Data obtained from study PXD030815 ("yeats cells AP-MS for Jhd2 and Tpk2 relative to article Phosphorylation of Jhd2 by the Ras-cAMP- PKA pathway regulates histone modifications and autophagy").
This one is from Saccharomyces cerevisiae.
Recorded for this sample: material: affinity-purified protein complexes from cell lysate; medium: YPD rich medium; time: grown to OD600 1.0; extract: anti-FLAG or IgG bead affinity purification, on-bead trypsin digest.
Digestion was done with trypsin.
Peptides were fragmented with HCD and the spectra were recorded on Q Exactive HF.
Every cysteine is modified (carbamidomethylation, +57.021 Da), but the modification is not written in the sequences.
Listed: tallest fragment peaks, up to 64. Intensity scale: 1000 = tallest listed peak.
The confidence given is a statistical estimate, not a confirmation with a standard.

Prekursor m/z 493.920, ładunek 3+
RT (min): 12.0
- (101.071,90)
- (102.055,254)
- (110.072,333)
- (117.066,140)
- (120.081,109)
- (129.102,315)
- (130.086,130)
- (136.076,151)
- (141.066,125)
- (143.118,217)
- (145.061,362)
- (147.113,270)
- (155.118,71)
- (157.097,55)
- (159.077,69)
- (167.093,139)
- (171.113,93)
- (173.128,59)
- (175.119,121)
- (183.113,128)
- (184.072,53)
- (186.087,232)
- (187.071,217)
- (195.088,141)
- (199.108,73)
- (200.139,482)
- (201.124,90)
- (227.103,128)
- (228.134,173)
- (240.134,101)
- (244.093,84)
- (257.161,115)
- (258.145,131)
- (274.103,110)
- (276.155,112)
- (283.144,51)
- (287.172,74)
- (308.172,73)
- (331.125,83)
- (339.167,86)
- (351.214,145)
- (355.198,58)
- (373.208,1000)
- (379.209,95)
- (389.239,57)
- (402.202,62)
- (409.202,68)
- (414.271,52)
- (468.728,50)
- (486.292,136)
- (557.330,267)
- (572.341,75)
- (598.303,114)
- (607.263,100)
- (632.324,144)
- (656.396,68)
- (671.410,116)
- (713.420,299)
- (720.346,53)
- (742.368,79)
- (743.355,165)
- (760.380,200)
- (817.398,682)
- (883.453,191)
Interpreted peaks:
  110.07 immonium H
  175.12 y1
  186.09 b3
  409.20 y8(2+)
  468.73 y9-18(2+)
  598.30 y12(2+)
  607.26 y6
  720.35 y7
  817.40 y8
Possible sequences:
  GGAVALGHPLGCSGAR - fairly high, 90%
PTMs: only the fixed ones | Molecular formula: C61H102N22O19S | Calculated mass: 1478.7412 Da | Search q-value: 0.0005 | Neutral mass: 1478.738 Da | Peptide ends: one end was not made by the enzyme | Order not shown by the fragments: G1-A3, A5-H8, G11-A15